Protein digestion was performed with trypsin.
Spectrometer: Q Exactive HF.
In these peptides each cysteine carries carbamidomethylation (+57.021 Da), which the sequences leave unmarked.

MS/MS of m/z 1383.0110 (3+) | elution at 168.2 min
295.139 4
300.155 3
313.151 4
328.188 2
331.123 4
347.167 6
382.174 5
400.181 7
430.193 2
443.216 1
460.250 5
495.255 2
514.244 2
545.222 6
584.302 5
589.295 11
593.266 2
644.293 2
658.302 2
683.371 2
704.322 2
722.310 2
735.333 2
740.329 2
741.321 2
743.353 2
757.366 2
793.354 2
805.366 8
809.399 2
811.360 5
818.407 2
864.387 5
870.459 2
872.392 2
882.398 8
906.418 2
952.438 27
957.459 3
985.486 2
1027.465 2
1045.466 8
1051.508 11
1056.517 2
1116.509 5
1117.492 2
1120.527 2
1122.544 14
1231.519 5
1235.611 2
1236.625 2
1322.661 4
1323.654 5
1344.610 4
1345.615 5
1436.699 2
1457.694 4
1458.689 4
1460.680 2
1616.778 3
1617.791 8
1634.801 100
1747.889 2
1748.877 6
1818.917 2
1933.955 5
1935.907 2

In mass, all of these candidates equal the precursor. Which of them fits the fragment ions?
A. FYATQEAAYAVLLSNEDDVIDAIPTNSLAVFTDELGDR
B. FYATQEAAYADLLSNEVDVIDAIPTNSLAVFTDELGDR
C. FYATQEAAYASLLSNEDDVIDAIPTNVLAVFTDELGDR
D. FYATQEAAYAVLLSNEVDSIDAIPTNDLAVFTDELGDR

The answer is FYATQEAAYADLLSNEVDVIDAIPTNSLAVFTDELGDR, option B.

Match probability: 0.99
Marked peaks: 1634.801 is y15, 952.438 is y8, 1122.544 is y10, 1051.508 is y9, 589.295 is y5, 1045.466 is b9, 1617.791 is y15-NH3, 882.398 is b8, 805.366 is y7, 400.181 is QEAA internal, 347.167 is y3, 382.174 is b3, 811.360 is b7, 584.302 is PTNSLA internal, 1933.955 is y18, 864.387 is b8-H2O, 460.250 is y4, 1231.519 is b11, 1345.615 is b12 isotope, 1323.654 is y12 isotope, 1116.509 is b10, 1344.610 is b12, 1322.661 is y12, 1458.689 is b13 isotope, 1457.694 is b13, 295.139 is PTN-H2O internal, 331.123 is SNE internal, 313.151 is PTN internal, 300.155 is ADL internal, 1616.778 is y15-H2O, 1747.889 is y16, 740.329 is b6, 1818.917 is y17, 704.322 is y6, 1436.699 is y13, 1236.625 is y23-NH3(2+), 1027.465 is b9-H2O, 722.310 is b6-H2O, 1235.611 is y11, 809.399 is y15-NH3(2+), 430.193 is ATQE internal, 793.354 is b7-H2O, 593.266 is b5-H2O, 328.188 is DVI internal, 443.216 is EVDV internal